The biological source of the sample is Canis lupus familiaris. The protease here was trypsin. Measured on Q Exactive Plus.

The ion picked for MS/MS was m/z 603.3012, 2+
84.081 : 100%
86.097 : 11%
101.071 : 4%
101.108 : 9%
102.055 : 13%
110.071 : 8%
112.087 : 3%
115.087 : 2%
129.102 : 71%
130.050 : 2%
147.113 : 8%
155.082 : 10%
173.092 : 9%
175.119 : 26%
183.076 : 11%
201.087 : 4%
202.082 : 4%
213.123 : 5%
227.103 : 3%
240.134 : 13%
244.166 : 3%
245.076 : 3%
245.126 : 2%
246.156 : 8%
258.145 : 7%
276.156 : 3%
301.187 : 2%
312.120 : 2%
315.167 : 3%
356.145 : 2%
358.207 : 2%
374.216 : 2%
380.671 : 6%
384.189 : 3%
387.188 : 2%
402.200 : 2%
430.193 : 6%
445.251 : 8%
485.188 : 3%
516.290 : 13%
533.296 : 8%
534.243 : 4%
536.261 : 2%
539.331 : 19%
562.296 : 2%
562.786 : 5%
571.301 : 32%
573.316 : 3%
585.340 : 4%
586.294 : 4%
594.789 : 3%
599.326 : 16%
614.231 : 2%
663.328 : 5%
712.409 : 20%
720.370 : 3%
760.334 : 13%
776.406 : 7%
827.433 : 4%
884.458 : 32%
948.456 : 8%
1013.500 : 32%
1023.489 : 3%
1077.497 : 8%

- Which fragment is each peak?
  175.119  y1 +R
246.156  y2 +A
374.216  y3 +Q
445.251  y4 +A
516.290  y5 +A
663.328  y6 +M(ox)
776.406  y7 +L
948.456  y9 +GD
1077.497  y10 +E
258.145  b2 +KE
315.167  b3 +G
430.193  b4 +D
599.326  y6-64
712.409  y7-64
827.433  y8-64
884.458  y9-64
1013.500  y10-64
240.134  b2-18
101.108  a1
402.200  a4
571.301  precursor-64(2+)
594.789  precursor-17(2+)
84.081  imm(K-17)
86.097  imm(L/I)
101.071  imm(Q)
102.055  imm(E)
112.087  imm(R-17)

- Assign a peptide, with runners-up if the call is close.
  KEGDLM(ox)AAQAR 99%

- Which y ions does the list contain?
  y1, y2, y3, y4, y5, y6, y7, y9 and y10.

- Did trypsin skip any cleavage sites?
  The enzyme failed to cut after K1, giving a count of 1.

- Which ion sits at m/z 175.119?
  The peak at m/z 175.119 belongs to y1, i.e. the last residue (R), charge 1+.

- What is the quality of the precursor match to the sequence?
  Calculated m/z: 603.3008; error: +0.7 ppm.